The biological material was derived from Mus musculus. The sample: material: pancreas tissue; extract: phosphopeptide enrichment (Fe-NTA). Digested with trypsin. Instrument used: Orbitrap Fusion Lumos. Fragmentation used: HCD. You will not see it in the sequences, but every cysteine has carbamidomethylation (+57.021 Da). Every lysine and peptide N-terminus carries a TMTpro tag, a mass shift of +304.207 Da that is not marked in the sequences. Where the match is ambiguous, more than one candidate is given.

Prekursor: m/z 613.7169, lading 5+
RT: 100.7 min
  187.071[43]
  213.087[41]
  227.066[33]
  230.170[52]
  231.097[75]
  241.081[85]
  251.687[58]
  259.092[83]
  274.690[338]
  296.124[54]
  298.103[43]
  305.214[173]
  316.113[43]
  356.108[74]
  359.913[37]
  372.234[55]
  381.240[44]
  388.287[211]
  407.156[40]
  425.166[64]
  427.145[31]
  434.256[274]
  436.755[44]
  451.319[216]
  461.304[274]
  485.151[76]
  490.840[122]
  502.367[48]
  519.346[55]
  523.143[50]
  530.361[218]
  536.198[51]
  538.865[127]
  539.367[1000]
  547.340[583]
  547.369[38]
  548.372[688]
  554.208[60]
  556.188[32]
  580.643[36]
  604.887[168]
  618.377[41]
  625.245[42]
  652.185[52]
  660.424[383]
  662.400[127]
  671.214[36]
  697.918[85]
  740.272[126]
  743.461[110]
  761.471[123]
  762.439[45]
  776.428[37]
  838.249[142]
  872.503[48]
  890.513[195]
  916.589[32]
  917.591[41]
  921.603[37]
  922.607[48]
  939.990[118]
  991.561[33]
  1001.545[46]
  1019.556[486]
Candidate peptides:
1) EIITEEPS(+79.97)EEEADMPKPK: high
Modifications: phosphorylation on S8
Calculated monoisotopic mass: 3063.5545 Da
Explained intensity: 74%
Cleavages seen: 14 of 17
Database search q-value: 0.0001
Protein: Nucleolar RNA helicase 2 (Ddx21, Q9JIK5)
Protein positions: 111-128
Taxon: Mus musculus
Precursor neutral mass: 3063.548 Da
Residues whose order the peaks leave open: P7-E10
Assigned peaks:
internal AD	187.071
internal TE-H2O	213.087
internal TE	231.097
internal EE-H2O	241.081
internal EE	259.092
y2^2	274.690
internal EAD-H2O	298.103
whole tag	305.214
internal EAD	316.113
y4^3	359.913
b1	434.256
y1	451.319
y3^2	490.840
a2	519.346
internal EEPS(+79.97)	523.143
y2-H2O	530.361
y4^2	539.367
b2	547.340
y2	548.372
y5^2	604.887
internal PS(+79.97)EEE	652.185
b3	660.424
y6^2	662.400
y7^2	697.918
b4-H2O	743.461
b4	761.471
y8^2	762.439
internal DMPK	776.428
b5-H2O	872.503
b5	890.513
a6	991.561
b6-H2O	1001.545
b6	1019.556